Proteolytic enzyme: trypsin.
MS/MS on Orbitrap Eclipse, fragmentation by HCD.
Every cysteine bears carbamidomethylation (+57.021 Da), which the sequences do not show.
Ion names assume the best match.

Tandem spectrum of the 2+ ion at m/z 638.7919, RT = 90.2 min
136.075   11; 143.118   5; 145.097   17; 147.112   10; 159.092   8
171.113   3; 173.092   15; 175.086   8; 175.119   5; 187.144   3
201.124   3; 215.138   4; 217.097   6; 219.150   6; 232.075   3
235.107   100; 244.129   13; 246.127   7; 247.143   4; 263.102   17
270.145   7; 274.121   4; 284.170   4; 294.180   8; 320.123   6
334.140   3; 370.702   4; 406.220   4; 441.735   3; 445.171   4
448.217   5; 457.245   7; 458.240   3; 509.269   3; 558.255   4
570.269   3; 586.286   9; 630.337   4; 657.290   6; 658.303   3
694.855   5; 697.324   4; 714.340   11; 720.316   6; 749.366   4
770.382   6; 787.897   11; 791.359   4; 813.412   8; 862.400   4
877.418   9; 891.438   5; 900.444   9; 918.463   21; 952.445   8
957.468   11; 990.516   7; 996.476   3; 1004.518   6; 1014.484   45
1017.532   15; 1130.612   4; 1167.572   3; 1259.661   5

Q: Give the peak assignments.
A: 136.075 -> immonium Y | 147.112 -> y1 | 235.107 -> a2 | 244.129 -> internal GSV | 263.102 -> b2 | 294.180 -> y2 | 320.123 -> b3 | 457.245 -> y3 | 586.286 -> y4 | 697.324 -> y5-NH3 | 714.340 -> y5 | 813.412 -> y6 | 900.444 -> y7 | 957.468 -> y8 | 996.476 -> y9-H2O | 1014.484 -> y9

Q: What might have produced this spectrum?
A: DFGGSVQEYFK [high, 99%]

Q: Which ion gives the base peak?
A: Ion a2 is the peak at m/z 235.107: the first 2 residues (DF), charge 1+, minus CO.

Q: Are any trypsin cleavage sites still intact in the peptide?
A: Missed cleavages: none.